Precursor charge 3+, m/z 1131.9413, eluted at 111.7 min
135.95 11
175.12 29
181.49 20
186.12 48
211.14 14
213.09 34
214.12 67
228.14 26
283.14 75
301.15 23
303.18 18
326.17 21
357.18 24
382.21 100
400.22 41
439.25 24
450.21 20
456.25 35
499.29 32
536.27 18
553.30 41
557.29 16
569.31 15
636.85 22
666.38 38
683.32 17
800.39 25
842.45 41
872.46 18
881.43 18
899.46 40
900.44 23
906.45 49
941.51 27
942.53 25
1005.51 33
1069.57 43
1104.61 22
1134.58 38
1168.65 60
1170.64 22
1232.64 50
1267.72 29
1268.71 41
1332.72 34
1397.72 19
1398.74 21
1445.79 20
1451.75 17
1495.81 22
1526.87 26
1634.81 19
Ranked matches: {"NVSVVPTSAVTGEGVPDLLNLVVQVNQTLM[Oxidation]QR": 0.90}
Modified residues: oxidation on M30; Molecular formula: C146H249N41O49S; Monoisotopic mass: 3392.7974 Da; Share of listed intensity explained: 65%; Backbone bonds with an ion: 11 of 31; Species: Toxoplasma gondii
Assigned peaks: 175.12: y1+ | 186.12: a2+ | 214.12: b2+ | 283.14: b3-H2O+ | 301.15: b3+ | 303.18: y2+ | 326.17: int(PDL) | 357.18: int(PTSA) | 382.21: b4-H2O+ | 400.22: b4+ | 439.25: int(PDLL) | 450.21: y3+ | 456.25: int(DLLN) | 499.29: b5+ | 553.30: int(PDLLN) | 557.29: int(PTSAVT) | 666.38: int(PDLLNL) | 842.45: y7-CH4SO+ | 906.45: y7+ | 941.51: y16-H2O++ | 1005.51: y8+ | 1069.57: y9-CH4SO+ | 1168.65: y10-CH4SO+ | 1232.64: y10+ | 1267.72: y11-CH4SO+ | 1268.71: y11-CH4SO+ M+1 | 1397.72: b15+

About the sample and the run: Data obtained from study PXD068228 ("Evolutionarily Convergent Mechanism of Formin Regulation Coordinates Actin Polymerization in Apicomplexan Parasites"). Material from Toxoplasma gondii ME49 was analysed. Sample details: strain: ME49; extract: in-gel tryptic digest. Peptides were generated by digestion with trypsin. The experiment used Orbitrap Eclipse as its mass spectrometer.